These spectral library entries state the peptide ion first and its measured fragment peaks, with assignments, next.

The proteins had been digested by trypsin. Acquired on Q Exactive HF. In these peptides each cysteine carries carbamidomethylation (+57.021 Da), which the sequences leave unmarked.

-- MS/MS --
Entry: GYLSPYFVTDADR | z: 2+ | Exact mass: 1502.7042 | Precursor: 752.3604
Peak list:
169.132; 8.4
175.118; 25.5 <y1>
193.096; 31.2 <a2>
201.122; 23.1 <int. LS>
221.091; 33.6 <b2>
233.130; 71.3
261.124; 24.4 <int. PY>
334.174; 22.6 <b3>
361.182; 8.7 <y3>
421.205; 7.7 <b4>
542.256; 10.8 <y9(2+)>
577.254; 14.1 <y5>
658.350; 9.1
676.322; 21.8 <y6>
823.392; 26.4 <y7>
914.489; 92.6
986.454; 4.2 <y8>
1083.507; 100.0 <y9>
1170.536; 39.3 <y10>
1242.665; 53.7
Conf.: 99%

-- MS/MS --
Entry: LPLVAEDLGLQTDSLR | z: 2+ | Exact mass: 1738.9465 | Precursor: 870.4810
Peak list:
159.091; 7.3
171.112; 7.0 <int. VA>
175.118; 81.6 <y1>
183.148; 58.1 <a2>
185.164; 15.7 <int. LV-CO>
199.179; 15.7
201.122; 29.8 <int. SL>
211.143; 96.6 <b2>
213.159; 7.6 <int. LV>
215.138; 15.6
229.117; 8.0 <int. DL>
310.211; 45.0 <int. PLV>
324.227; 52.4 <b3>
375.234; 14.8 <y3>
381.248; 7.7 <int. PLVA>
395.298; 15.4 <a4>
423.295; 16.1 <b4>
889.470; 67.8 <y8>
1002.558; 17.4 <y9>
1117.577; 27.5 <y10>
1246.627; 41.4 <y11>
1300.681; 7.2
1317.661; 100.0 <y12>
1416.726; 20.0 <y13>
Conf.: 99%

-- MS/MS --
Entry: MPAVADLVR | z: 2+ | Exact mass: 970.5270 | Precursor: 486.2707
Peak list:
141.102; 14.8 <int. PA-CO>
169.096; 36.5 <int. PA>
175.118; 23.1 <y1>
187.107; 2.7
201.105; 9.1 <a2>
229.099; 5.6 <b2>
268.164; 16.2 <int. PAV>
300.136; 27.2 <b3>
387.269; 23.8 <y3>
420.749; 76.5 <y8(2+)>
502.298; 15.6 <y4>
573.333; 70.9 <y5>
672.401; 69.9 <y6>
688.396; 4.9
743.438; 100.0 <y7>
840.490; 87.1 <y8>
Conf.: 99%

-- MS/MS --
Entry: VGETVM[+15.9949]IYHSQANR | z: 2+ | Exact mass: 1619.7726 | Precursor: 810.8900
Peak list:
175.118; 48.4 <y1>
369.174; 14.1 <b4-H2O>
387.186; 7.7 <b4>
479.239; 55.5
575.286; 57.2 <y5>
712.345; 64.8 <y6>
747.414; 49.2
778.892; 100.0 <parent-CH4SO(2+)>
794.474; 6.5
801.887; 25.1 <parent-H2O(2+)>
802.384; 28.7 <parent-NH3(2+)>
875.409; 68.0 <y7>
988.487; 26.6 <y8>
1071.526; 32.4 <y9-CH4SO>
1135.520; 15.6 <y9>
Conf.: 99%